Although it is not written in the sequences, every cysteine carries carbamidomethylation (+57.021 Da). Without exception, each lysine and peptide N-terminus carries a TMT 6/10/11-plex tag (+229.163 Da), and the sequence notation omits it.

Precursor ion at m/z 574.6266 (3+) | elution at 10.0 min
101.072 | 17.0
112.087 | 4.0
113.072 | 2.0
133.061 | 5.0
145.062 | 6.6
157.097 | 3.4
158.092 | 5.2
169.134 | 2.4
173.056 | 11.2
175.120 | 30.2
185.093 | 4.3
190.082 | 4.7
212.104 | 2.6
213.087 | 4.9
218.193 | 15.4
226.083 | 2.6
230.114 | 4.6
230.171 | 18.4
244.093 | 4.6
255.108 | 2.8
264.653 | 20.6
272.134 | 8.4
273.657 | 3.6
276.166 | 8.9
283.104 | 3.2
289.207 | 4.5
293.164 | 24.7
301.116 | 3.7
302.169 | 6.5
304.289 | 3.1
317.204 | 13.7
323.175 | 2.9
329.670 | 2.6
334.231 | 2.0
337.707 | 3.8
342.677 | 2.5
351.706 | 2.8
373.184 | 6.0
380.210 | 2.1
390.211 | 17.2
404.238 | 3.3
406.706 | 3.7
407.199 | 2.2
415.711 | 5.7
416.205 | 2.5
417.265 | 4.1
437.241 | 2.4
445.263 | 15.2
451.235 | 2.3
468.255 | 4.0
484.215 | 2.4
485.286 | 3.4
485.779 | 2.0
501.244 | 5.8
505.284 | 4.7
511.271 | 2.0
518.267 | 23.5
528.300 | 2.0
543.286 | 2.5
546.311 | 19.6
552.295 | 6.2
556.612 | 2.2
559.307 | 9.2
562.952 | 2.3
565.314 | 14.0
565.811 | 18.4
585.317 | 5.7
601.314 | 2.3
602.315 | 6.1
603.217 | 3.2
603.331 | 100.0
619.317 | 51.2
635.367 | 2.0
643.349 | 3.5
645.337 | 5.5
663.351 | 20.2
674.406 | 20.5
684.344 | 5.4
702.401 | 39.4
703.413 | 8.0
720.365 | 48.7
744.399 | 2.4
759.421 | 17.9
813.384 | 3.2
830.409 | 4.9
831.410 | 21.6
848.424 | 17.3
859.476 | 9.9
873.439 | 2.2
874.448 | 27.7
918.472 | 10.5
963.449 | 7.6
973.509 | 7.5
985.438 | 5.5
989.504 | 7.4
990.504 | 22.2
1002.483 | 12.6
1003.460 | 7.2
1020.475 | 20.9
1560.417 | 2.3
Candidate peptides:
#1 SQTGVGDQTTQNTR (confidence 99%)
Modifications: only the fixed ones; Chemical formula: C65[13C]4H117N22[15N]O28; Error: +2.1 ppm; Matched intensity: 61%; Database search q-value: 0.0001
Assignments:
- 175.120: y1
- 276.166: y2
- 390.211: y3
- 518.267: y4
- 619.317: y5
- 720.365: y6
- 848.424: y7
- 963.449: y8
- 1020.475: y9
- 317.204: b1
- 445.263: b2
- 546.311: b3
- 603.331: b4
- 702.401: b5
- 759.421: b6
- 874.448: b7
- 158.092: y1-NH3
- 373.184: y3-NH3
- 501.244: y4-NH3
- 601.314: y5-H2O
- 830.409: y7-H2O
- 415.711: y7-H2O++
- 416.205: y7-NH3++
- 528.300: b3-H2O
- 585.317: b4-H2O
- 289.207: a1
- 417.265: a2
- 674.406: a5
- 145.062: int. GD-CO
- 157.097: int. GV
- 173.056: int. GD
- 212.104: int. QT-H2O
- 230.114: int. QT
- 244.093: int. DQ
- 301.116: int. GDQ
- 101.072: imm(Q)
- 112.087: imm(R-NH3)
- 230.171: tag ion

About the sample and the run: Sample source (organism): Rattus norvegicus. Sample conditions: material: adenohypophysis; multiplexed conditions: negative control and GnRH (gonadorelin) treated. The protease here was trypsin. Spectra were recorded on Q Exactive HF using HCD fragmentation.